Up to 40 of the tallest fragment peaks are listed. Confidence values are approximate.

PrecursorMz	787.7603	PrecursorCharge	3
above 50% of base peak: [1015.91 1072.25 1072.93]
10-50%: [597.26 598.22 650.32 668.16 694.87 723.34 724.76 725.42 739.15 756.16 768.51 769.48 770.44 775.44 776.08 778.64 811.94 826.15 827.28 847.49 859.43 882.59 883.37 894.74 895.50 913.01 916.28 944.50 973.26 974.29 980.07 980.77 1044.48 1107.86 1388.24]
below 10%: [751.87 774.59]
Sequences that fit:
1. VLAEAIAASSGFSIAGGGDTLAAIAK [fairly high]
Formula: C104H173N27O35
Error: +0.1 ppm
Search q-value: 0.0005
Stretches of unproven order: V1-I6, G11-I14, G18-A22
Explained peaks: b(6) at 597.26, b(14)-H2O++ or b(7)-H2O at 650.32, b(7) at 668.16, b(15)++ at 694.87, b(16)++ at 723.34, y(16)++ at 724.76, b(8) at 739.15, b(17)++ at 751.87, y(17)++ at 768.51, y(18)++ at 811.94, b(9) at 826.15, y(19)++ at 847.49, y(9) at 859.43, y(20)++ at 882.59, y(10) at 916.28, y(11) at 973.26, y(11) 13C at 974.29, b(22)++ at 980.77, b(23)++ at 1015.91, y(12) at 1044.48, b(24)++ at 1072.25, b(25)++ at 1107.86

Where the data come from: Proteins were digested with trypsin. Instrument used: LTQ Orbitrap. MS2 resolution: low (0.5 m/z tolerance).